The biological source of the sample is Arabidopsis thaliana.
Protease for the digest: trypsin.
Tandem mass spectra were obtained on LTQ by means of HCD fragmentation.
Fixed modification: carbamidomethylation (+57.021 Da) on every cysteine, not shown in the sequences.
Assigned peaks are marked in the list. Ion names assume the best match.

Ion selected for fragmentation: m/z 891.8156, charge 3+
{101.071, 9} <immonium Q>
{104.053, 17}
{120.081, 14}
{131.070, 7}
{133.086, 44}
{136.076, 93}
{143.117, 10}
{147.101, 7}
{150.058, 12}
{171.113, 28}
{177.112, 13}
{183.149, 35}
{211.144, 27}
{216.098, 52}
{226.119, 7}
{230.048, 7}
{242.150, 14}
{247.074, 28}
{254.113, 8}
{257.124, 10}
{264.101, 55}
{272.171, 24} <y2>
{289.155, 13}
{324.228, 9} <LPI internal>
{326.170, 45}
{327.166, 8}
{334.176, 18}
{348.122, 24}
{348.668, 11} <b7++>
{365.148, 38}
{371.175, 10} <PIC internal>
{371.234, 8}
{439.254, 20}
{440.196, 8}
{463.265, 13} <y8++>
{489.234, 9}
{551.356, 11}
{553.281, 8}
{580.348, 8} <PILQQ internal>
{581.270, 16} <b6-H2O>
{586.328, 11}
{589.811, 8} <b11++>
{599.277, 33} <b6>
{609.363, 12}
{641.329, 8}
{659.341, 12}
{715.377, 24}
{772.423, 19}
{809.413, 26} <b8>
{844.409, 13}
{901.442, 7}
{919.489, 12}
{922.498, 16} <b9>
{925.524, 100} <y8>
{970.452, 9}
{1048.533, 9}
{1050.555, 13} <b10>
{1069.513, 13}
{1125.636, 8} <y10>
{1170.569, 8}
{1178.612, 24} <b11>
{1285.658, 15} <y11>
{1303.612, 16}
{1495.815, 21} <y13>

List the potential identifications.
  HSSSSLPILQQPICSIPLGTWVPR (99%)

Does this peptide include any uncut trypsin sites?
The peptide contains none.

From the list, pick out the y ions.
y2, y8, y10, y11 and y13.